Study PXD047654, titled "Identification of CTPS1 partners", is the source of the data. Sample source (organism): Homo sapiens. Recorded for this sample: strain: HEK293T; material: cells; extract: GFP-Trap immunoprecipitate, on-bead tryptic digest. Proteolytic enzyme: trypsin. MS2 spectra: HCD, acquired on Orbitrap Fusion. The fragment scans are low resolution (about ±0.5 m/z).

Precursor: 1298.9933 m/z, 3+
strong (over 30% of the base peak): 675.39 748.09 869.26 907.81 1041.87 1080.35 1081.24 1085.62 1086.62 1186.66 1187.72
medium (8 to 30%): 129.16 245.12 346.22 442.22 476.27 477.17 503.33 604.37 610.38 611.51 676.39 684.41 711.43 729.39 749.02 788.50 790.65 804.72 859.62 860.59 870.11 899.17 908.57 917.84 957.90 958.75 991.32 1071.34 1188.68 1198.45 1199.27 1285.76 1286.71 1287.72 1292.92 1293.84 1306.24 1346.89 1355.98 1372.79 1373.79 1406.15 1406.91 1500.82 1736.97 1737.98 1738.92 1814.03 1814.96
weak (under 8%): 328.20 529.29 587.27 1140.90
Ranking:
1. SSVKTPKPVEPAASDLEPFTPTDQSVTPEAIAQGGQSK	99%
Modified residues: none; Molecular formula: C169H272N44O61; Precursor error: +1.2 ppm; Intensity explained: 71%; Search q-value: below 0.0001; Species: Homo sapiens; Neutral mass: 3893.958 Da; Order not fixed by the main ion series: S1-T5, P6-D15, P21-D23, P28-E29, G34-K38
Matched peaks: 1085.62: y11, 1086.62: y11 13C, 1080.35: y21++, 1186.66: y12, 869.26: b17++, 907.81: y18++, 675.39: y7, 1187.72: y12 13C, 1041.87: b20++, 748.09: b15++, 476.27: y5, 859.62: y9, 1737.98: b17 13C, 1736.97: b17, 503.33: b5, 804.72: b16++, 676.39: y7 13C, 788.50: y8, 1372.79: y14, 604.37: y6, 860.59: y9 13C, 129.16: y1-H2O, 1285.76: y13, 1814.03: y18, 991.32: b19++, 1814.96: y18 13C, 1198.45: b23++, 1286.71: y13 13C, 711.43: b7-NH3, 917.84: b18++, 1406.15: b27++, 957.90: y19++, 477.17: y5 13C, 1500.82: y15, 587.27: y6-NH3